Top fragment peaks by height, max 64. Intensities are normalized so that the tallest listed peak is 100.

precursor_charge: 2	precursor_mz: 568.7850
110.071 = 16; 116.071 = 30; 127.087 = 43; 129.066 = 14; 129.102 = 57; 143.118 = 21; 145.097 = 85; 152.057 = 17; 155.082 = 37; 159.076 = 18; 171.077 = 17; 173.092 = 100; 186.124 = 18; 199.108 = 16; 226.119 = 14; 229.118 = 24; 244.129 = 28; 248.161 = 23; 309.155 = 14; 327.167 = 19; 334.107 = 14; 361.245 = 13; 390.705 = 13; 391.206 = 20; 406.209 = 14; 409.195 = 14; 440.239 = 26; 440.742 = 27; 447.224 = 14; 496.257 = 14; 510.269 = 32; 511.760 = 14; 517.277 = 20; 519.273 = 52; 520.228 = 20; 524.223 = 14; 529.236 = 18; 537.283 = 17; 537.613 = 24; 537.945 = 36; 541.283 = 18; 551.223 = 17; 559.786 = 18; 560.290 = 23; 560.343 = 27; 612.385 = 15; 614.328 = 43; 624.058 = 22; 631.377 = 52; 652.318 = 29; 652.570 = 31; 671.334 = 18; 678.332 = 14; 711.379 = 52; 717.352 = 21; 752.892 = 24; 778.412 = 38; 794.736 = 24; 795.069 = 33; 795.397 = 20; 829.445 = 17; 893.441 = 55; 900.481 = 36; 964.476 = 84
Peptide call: TAADM[Oxidation]AAQITK
Assignment confidence: very strong, 99%
Elemental formula: C46H81N13O18S
Mass error: +1.0 ppm
Share of listed intensity explained: 40%
Backbone bonds with an ion: 7 of 10
Order not fixed by the main ion series: T1-A2, A7-Q8, T10-K11
Fragment matches:
y1-H2O+	129.102
a2+	145.097
b2-H2O+	155.082
b2+	173.092
b3-H2O+	226.119
b3+	244.129
y2+	248.161
internal ADM[Oxidation]	334.107
y3+	361.245
y8++	447.224
y5+	560.343
y6+	631.377
y7+	778.412
y8-CH4SO+	829.445
y8+	893.441
y9-CH4SO+	900.481
y9+	964.476

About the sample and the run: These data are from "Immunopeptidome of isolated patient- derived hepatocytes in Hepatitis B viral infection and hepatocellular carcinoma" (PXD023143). Source species: Homo sapiens. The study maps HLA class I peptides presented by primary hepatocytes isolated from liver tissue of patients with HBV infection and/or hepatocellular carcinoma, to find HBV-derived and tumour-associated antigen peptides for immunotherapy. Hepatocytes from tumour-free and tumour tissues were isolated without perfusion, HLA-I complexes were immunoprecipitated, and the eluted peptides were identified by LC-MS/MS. The sample: extract: HLA-I bound peptides (immunoprecipitation). Enzyme: none (no digestion step). Tandem mass spectra were obtained on Orbitrap Fusion Lumos by means of HCD fragmentation.